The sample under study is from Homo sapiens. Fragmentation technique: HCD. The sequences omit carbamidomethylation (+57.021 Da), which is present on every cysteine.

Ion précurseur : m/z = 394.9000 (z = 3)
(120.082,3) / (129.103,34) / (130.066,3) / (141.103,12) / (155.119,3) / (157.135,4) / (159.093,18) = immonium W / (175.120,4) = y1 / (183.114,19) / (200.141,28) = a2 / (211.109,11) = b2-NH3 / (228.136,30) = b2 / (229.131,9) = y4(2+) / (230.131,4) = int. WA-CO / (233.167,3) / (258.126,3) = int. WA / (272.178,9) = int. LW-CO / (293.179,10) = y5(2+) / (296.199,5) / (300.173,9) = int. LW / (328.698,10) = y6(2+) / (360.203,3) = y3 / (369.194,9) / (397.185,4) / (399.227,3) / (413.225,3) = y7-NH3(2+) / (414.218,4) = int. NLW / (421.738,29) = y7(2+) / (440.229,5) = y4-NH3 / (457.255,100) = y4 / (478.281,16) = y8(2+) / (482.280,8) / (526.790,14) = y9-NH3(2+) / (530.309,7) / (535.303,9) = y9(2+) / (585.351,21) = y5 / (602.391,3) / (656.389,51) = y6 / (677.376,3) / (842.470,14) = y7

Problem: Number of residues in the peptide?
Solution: Length: 10 residues.

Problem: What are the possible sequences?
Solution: LNLWAKPQGR
Assignment confidence: 0.99
Alternatives: none in contention

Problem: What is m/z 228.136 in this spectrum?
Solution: The signal at m/z 228.136 is annotated b2: the first 2 residues (LN), charge 1+.

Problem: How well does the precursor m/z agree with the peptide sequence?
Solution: The mass error is +9.5 ppm, as the calculated m/z is 394.8963.

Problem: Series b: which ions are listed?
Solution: b2.